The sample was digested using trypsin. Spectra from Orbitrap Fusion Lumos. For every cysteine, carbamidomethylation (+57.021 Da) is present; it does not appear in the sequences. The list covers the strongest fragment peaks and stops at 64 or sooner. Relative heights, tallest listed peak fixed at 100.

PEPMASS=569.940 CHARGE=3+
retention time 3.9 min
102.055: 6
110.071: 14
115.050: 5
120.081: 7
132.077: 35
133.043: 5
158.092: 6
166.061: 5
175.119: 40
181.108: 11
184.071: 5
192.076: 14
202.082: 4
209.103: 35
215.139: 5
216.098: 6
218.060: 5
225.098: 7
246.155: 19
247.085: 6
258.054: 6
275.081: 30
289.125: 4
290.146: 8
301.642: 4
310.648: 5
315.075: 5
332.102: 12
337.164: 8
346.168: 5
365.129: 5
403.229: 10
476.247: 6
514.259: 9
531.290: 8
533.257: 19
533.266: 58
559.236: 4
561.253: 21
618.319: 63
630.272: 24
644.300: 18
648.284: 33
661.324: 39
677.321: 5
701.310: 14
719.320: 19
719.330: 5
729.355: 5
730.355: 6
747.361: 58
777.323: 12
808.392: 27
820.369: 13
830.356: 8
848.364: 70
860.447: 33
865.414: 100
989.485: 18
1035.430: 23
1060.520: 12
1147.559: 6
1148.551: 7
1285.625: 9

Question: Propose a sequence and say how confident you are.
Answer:
  AHQSHSAEIESQIDR, probability 0.99

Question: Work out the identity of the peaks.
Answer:
102.055: imm(E)
110.071: imm(H)
158.092: y1-NH3+
175.119: y1+
181.108: a2+
209.103: b2+
216.098: int(QS)
225.098: int(SH)
290.146: y2+
337.164: b3+
403.229: y3+
514.259: y4-NH3+
531.290: y4+
533.257: a5+
561.253: b5+
618.319: y5+
630.272: b6-H2O+
648.284: b6+
677.321: y12-H2O++
701.310: b7-H2O+
719.320: b7+
729.355: y6-H2O+
747.361: y6+
820.369: a8+
830.356: b8-H2O+
848.364: b8+
860.447: y7+
989.485: y8+
1060.520: y9+
1147.559: y10+

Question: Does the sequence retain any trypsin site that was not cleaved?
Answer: Missed sites: 0.